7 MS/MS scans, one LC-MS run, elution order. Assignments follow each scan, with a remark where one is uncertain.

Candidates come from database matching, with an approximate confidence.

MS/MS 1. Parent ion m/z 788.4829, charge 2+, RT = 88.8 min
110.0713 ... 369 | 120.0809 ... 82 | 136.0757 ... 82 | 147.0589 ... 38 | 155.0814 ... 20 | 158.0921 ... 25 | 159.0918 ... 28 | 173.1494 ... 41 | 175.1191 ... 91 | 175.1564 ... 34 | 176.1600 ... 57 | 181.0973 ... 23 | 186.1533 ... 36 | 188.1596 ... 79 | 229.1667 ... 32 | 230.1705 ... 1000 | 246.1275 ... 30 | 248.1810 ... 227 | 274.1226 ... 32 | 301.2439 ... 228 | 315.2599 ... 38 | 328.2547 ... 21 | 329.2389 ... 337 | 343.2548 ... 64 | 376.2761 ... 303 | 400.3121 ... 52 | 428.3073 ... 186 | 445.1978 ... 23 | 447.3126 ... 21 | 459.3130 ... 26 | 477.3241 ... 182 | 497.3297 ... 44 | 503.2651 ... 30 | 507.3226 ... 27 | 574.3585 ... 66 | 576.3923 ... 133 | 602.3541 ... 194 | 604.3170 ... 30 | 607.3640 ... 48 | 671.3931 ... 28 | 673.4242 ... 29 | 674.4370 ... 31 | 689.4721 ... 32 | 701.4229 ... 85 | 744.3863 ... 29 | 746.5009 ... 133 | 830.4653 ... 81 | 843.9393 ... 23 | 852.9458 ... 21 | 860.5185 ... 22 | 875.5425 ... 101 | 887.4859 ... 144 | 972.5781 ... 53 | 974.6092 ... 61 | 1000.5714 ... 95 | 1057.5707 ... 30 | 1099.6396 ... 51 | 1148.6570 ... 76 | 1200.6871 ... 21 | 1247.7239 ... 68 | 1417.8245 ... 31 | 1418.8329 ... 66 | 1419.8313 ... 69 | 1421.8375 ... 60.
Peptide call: [+229.1629]-VVC[+71.0371]VEGIVTK[+229.1629] - 0.90
Protein: DNA replication licensing factor MCM3 (MCM3, P25205) | Position in protein: 124-133 | Species: Homo sapiens
Peak assignments:
230.1705 → whole tag
246.1275 → int. VC[+71.0371]-CO
274.1226 → int. VC[+71.0371]
301.2439 → a(1)
329.2389 → b(1)
376.2761 → y(1)
400.3121 → a(2)
428.3073 → b(2)
459.3130 → y(2)-H2O
477.3241 → y(2)
574.3585 → a(3)
576.3923 → y(3)
602.3541 → b(3)
673.4242 → a(4)
689.4721 → y(4)
701.4229 → b(4)
746.5009 → y(5)
830.4653 → b(5)
875.5425 → y(6)
887.4859 → b(6)
972.5781 → a(7)
974.6092 → y(7)
1000.5714 → b(7)
1099.6396 → b(8)
1148.6570 → y(8)
1200.6871 → b(9)
1247.7239 → y(9)

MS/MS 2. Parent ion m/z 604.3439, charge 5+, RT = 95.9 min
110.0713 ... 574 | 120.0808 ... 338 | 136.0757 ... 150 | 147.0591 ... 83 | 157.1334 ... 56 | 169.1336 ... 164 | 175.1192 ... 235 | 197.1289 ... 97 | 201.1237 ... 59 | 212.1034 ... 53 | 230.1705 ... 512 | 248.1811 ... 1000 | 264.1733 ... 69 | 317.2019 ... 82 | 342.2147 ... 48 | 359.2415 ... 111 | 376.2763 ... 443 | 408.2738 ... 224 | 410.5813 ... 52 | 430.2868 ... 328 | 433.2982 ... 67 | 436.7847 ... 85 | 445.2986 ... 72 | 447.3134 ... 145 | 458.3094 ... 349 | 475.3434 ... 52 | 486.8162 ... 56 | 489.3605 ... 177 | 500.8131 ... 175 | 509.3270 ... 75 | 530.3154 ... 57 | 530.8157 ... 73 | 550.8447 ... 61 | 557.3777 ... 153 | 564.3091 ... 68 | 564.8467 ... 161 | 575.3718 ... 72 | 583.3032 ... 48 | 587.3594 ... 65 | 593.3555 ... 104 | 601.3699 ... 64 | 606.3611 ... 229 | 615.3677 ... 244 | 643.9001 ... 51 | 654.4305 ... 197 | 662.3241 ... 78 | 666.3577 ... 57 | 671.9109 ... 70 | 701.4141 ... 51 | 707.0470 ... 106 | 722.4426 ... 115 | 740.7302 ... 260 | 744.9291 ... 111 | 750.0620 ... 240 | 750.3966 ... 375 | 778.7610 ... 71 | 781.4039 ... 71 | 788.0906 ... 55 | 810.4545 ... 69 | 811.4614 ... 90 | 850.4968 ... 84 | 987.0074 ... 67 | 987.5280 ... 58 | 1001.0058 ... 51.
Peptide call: [+229.1629]-K[+229.1629]IDGQQTIIAC[+71.0371]IESHQFQAK[+229.1629] via the M+1 peak - 0.90
Protein: F-actin-capping protein subunit alpha-2 (CAPZA2, P47755) | Position in protein: 147-166 | Species: Homo sapiens
Peak assignments:
110.0713 → imm(H)
120.0808 → imm(F)
230.1705 → whole tag
376.2763 → y(1)
408.2738 → b(3)^2
430.2868 → y(2)-NH3
436.7847 → b(4)^2
447.3134 → y(2)
500.8131 → b(5)^2
564.8467 → b(6)^2
575.3718 → y(3)
606.3611 → b(7)-H2O^2
615.3677 → b(7)^2
671.9109 → b(8)^2
722.4426 → y(4)
781.4039 → y(11)^2
850.4968 → y(5)

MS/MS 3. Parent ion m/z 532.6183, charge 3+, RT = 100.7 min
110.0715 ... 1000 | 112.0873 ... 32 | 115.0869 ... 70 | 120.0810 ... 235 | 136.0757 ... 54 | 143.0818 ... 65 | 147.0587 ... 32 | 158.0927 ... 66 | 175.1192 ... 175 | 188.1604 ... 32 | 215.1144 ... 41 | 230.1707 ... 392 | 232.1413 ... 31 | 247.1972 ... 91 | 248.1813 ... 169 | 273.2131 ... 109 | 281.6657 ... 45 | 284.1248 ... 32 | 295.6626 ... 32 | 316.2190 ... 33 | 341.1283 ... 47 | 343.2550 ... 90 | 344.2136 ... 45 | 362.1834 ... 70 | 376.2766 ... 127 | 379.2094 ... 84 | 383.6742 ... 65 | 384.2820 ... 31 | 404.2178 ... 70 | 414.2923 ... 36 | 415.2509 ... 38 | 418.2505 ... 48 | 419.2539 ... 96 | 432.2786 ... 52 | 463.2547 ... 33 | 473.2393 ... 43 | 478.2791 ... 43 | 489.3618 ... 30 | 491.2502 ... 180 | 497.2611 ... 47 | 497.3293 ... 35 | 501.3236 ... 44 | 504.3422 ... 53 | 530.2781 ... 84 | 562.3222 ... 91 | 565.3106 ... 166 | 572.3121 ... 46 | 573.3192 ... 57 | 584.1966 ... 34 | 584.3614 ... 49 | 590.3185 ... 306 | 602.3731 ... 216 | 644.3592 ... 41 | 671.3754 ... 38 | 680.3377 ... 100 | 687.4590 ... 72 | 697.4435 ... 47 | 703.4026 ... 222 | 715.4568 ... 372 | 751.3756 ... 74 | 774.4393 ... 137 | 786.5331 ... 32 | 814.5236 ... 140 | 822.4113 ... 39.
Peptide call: [+229.1629]-C[+71.0371]SVLAAAN[+0.9840]SVFGR - 0.90
Protein: DNA replication licensing factor MCM5 (MCM5, P33992) | Position in protein: 482-494 | Species: Homo sapiens
Peak assignments:
112.0873 → imm(R-NH3)
120.0810 → imm(F)
158.0927 → y(1)-NH3
175.1192 → y(1)
215.1144 → y(2)-NH3
230.1707 → whole tag
232.1413 → y(2)
362.1834 → y(3)-NH3
379.2094 → y(3)
404.2178 → b(1)
463.2547 → a(2)
473.2393 → b(2)-H2O
478.2791 → y(4)
491.2502 → b(2)
562.3222 → a(3)
565.3106 → y(5)
572.3121 → b(3)-H2O
590.3185 → b(3)
680.3377 → y(6)
703.4026 → b(4)
751.3756 → y(7)
774.4393 → b(5)
822.4113 → y(8)

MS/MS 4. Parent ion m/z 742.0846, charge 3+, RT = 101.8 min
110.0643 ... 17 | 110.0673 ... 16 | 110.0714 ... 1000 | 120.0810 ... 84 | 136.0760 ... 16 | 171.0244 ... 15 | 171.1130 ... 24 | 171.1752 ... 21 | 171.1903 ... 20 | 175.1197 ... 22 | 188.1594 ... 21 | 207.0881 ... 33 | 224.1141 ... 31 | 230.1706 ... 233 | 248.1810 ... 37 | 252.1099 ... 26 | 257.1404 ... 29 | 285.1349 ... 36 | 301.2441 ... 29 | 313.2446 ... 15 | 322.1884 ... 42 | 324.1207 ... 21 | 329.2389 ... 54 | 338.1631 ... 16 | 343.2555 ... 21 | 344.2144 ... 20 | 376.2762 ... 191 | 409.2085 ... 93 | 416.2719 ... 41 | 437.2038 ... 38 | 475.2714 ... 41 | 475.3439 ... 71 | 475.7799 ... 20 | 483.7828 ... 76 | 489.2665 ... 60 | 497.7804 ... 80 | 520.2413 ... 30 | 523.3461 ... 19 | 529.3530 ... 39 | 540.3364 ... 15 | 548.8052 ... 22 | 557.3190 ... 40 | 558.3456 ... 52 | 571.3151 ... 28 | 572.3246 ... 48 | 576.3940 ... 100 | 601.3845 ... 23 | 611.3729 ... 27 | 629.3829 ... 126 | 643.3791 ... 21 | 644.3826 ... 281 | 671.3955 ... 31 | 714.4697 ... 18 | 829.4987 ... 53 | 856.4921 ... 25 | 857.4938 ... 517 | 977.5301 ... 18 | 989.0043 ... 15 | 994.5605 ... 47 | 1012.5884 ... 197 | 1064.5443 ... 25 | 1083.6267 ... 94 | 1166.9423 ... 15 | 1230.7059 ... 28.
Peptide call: (tmt)-VSLDVNHFAPD(-h2o)ELTVK(tmt) - 0.60 / (tmt)-VSLDVNHFAPDE(-h2o)LTVK(tmt) - 0.25
Positional isomers that this scan does not fully resolve.
Protein: Heat shock protein beta-1 (HSPB1, P04792) | Position in protein: 97-112 | Species: Homo sapiens
Peak assignments for the leading candidate:
110.0714 → imm(H)
120.0810 → imm(F)
224.1141 → int. NH-CO
230.1706 → whole tag
252.1099 → int. NH
257.1404 → int. HF-CO
285.1349 → int. HF
301.2441 → a(1)
324.1207 → int. PD(-h2o)E
329.2389 → b(1)
376.2762 → y(1)
416.2719 → b(2)
437.2038 → int. PD(-h2o)EL
475.3439 → y(2)
489.2665 → b(7)-NH3^2
497.7804 → b(7)^2
529.3530 → b(3)
571.3151 → b(8)^2
576.3940 → y(3)
644.3826 → b(4)
829.4987 → a(6)
857.4938 → b(6)
977.5301 → b(7)-NH3
994.5605 → b(7)
1012.5884 → y(7)
1083.6267 → y(8)
1230.7059 → y(9)

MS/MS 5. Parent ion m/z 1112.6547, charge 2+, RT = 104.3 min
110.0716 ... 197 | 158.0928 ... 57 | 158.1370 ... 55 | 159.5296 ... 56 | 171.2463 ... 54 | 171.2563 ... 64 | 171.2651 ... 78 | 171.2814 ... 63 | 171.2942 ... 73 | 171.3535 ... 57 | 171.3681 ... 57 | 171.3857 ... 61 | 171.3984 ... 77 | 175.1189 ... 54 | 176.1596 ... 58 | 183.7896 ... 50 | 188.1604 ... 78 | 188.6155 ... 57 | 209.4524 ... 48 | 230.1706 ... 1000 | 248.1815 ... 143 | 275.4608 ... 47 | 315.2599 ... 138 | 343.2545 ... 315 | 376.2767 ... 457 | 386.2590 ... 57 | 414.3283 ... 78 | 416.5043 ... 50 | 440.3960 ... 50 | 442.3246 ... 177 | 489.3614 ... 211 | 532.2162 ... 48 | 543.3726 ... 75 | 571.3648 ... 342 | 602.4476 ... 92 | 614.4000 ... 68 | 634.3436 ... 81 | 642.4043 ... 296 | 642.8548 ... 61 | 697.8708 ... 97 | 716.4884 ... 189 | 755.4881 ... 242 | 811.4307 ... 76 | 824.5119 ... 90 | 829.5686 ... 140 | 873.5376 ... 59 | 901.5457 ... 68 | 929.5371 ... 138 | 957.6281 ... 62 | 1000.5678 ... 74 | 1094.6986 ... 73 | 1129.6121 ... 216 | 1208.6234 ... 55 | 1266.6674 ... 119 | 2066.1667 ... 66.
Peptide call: [+229.1629]-LVEALC[+71.0371]AEHQINLIK[+229.1629] via the M+1 peak - 0.90
Protein: Small ribosomal subunit protein eS12 (RPS12, P25398) | Position in protein: 64-78 | Species: Homo sapiens
Peak assignments:
110.0716 → imm(H)
230.1706 → whole tag
315.2599 → a(1)
343.2545 → b(1)
376.2767 → y(1)
414.3283 → a(2)
442.3246 → b(2)
489.3614 → y(2)
543.3726 → a(3)
571.3648 → b(3)
602.4476 → y(3)
642.4043 → b(4)
697.8708 → b(10)^2
716.4884 → y(4)
755.4881 → b(5)
811.4307 → b(12)^2
829.5686 → y(5)
901.5457 → a(6)
929.5371 → b(6)
957.6281 → y(6)
1000.5678 → b(7)
1094.6986 → y(7)
1129.6121 → b(8)
1266.6674 → b(9)

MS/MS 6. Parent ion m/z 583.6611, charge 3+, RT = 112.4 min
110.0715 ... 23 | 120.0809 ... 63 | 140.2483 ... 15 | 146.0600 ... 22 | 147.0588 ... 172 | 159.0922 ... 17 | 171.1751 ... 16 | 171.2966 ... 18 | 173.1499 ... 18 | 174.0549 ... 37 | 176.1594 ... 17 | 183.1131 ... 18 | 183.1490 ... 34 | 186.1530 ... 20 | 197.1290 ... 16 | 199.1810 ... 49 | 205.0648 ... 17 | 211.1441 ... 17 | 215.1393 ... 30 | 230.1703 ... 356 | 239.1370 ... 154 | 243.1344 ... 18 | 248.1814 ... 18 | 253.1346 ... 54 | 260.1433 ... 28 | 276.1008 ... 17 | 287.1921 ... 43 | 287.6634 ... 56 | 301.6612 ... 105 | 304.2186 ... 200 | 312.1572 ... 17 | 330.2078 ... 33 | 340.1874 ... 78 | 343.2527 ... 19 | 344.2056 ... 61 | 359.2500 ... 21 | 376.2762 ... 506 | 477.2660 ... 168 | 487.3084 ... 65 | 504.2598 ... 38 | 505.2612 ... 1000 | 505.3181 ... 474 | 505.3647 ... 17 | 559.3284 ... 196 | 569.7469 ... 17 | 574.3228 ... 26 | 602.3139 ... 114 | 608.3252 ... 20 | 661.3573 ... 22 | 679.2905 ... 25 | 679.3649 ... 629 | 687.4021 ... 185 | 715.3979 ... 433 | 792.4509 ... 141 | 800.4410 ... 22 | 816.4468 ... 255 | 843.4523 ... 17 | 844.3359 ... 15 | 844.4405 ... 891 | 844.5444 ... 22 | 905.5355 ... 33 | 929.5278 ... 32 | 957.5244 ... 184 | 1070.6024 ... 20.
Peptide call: [+229.1629]-GW[+31.9898]PLELLC[+71.0371]EK[+229.1629] - 0.25 / [+229.1629]-GW[+31.9898]PLELIC[+71.0371]EK[+229.1629] - 0.15
The sequence fits with Ile and with Leu.
Peak assignments for the leading candidate:
159.0922 → imm(W)
183.1490 → int. PL-CO
211.1441 → int. PL
215.1393 → int. LE-CO
230.1703 → whole tag
243.1344 → int. LE
287.1921 → b(1)
340.1874 → y(3)^2
359.2500 → y(1)-NH3
376.2762 → y(1)
477.2660 → a(2)
487.3084 → y(2)-H2O
505.2612 → b(2)
505.3181 → y(2)
602.3139 → b(3)
661.3573 → y(3)-H2O
679.3649 → y(3)
687.4021 → a(4)
715.3979 → b(4)
792.4509 → y(4)
816.4468 → a(5)
844.4405 → b(5)
905.5355 → y(5)
929.5278 → a(6)
957.5244 → b(6)
1070.6024 → b(7)

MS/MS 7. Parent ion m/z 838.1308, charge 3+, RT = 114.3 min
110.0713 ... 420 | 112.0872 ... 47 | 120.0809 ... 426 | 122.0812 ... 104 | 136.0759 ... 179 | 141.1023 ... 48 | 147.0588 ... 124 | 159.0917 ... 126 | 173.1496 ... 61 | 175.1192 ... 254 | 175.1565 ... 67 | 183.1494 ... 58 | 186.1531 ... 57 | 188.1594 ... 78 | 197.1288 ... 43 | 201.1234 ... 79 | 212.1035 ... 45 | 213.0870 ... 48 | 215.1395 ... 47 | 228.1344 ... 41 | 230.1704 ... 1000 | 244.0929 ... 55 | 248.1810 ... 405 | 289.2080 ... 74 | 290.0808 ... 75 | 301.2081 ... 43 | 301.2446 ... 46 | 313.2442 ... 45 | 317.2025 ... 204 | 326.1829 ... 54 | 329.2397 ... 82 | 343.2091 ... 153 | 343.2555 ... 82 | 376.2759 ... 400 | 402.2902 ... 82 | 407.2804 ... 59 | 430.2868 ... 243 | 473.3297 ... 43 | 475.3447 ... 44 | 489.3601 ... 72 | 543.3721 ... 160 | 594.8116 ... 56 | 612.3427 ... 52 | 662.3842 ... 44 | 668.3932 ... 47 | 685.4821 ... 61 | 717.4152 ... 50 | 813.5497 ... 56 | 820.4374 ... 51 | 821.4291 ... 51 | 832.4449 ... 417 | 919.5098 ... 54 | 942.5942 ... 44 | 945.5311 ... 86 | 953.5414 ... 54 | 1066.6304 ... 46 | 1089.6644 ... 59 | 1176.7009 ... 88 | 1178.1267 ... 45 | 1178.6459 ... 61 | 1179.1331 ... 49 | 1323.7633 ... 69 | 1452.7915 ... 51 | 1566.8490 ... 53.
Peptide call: [+229.1629]-SILC[+71.0371]DINEFSFELK[+229.1629]PAR via the M+1 peak - 0.90
Protein: Intermembrane lipid transfer protein VPS13B (VPS13B, Q7Z7G8) | Position in protein: 3514-3530 | Species: Homo sapiens
Peak assignments:
112.0872 → imm(R-NH3)
120.0809 → imm(F)
175.1192 → y(1)
230.1704 → whole tag
289.2080 → a(1)
317.2025 → b(1)
326.1829 → y(3)-NH3
343.2091 → y(3)
402.2902 → a(2)
407.2804 → y(5)^2
430.2868 → b(2)
543.3721 → b(3)
662.3842 → y(9)^2
717.4152 → b(4)
813.5497 → y(5)
832.4449 → b(5)
942.5942 → y(6)
945.5311 → b(6)
1089.6644 → y(7)
1176.7009 → y(8)
1323.7633 → y(9)
1452.7915 → y(10)
1566.8490 → y(11)

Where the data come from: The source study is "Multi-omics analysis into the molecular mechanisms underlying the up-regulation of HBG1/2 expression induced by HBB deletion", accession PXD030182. The sample comes from Homo sapiens. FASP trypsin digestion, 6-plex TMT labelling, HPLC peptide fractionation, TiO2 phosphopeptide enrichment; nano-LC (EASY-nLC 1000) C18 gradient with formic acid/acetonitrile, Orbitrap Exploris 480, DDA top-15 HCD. The sample: strain: HUDEP2; material: cells; mixed conditions: wild type and HBB knockout. Enzyme: trypsin. Fragmentation = HCD.